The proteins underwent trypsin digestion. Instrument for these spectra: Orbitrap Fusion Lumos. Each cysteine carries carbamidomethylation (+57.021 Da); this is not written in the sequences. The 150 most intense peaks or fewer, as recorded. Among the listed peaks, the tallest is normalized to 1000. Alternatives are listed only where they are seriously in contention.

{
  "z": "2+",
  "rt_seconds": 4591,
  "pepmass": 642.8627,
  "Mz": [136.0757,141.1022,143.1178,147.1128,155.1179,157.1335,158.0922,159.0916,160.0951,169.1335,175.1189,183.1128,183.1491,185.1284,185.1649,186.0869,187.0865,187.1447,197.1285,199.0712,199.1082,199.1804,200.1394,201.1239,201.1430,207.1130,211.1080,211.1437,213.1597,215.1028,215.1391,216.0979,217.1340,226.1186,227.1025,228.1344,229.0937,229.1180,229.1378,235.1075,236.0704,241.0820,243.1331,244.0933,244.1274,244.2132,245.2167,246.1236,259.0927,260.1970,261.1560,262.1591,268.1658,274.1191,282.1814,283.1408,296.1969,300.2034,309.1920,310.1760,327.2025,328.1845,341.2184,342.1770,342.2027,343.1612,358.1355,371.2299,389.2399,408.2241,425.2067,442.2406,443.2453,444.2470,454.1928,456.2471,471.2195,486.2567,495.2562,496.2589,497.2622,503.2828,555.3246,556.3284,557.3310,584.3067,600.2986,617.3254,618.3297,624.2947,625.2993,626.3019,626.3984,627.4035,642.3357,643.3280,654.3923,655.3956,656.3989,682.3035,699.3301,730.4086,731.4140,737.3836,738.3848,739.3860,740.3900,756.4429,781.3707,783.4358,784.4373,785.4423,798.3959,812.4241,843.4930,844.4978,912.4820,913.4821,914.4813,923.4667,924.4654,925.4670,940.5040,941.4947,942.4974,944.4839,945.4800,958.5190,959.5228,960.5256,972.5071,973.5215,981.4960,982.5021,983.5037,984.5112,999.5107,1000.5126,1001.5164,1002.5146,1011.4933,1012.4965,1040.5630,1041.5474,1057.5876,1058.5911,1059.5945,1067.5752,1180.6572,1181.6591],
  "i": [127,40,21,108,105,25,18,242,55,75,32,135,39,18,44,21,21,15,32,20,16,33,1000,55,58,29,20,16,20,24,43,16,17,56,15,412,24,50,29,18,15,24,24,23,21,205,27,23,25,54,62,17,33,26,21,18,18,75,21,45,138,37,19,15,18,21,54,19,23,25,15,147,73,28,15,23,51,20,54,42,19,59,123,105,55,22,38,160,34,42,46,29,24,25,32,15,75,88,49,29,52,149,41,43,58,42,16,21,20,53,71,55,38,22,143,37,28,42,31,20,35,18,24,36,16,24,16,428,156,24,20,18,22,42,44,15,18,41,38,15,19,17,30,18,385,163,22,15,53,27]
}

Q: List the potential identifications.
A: NLVDLLNNEIK (confidence 99%)

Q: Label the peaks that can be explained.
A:
147.1128,y1
185.1649,int. LV-CO
200.1394,a2
201.1239,int. DL-CO
201.1430,a2 iso1
211.1080,b2-NH3
213.1597,int. LV
215.1028,int. VD
215.1391,int. EI-CO
216.0979,int. NE-CO
228.1344,b2
229.0937,int. NN
229.1180,int. DL
229.1378,b2 iso1
243.1331,int. EI
244.0933,int. NE
260.1970,y2
309.1920,b3-H2O
310.1760,b3-NH3
327.2025,b3
328.1845,int. LVD
341.2184,int. LLN
342.1770,int. LNN
342.2027,int. DLL
358.1355,int. NNE
371.2299,y3-H2O
389.2399,y3
425.2067,b4-NH3
456.2471,int. DLLN
471.2195,int. LNNE
486.2567,y4-NH3
503.2828,y4
600.2986,y5-NH3
617.3254,y5
618.3297,y5 iso1
730.4086,y6
731.4140,y6 iso1
843.4930,y7
844.4978,y7 iso1
940.5040,y8-H2O
941.4947,y8-NH3
942.4974,y8-NH3 iso1
958.5190,y8
959.5228,y8 iso1
960.5256,y8 iso2
1040.5630,y9-NH3
1057.5876,y9
1058.5911,y9 iso1
1059.5945,y9 iso2
Looks chimeric with: RVADLVEESWLESFNK, 3+, precursor 641.33. Ions: y2 261.1560, y3 408.2241, b4 442.2406, y4 495.2562, b5 555.3246, y5 624.2947, b6 654.3923, y6 737.3836, b7 783.4358, b8 912.4820, y7 923.4667, b9 999.5107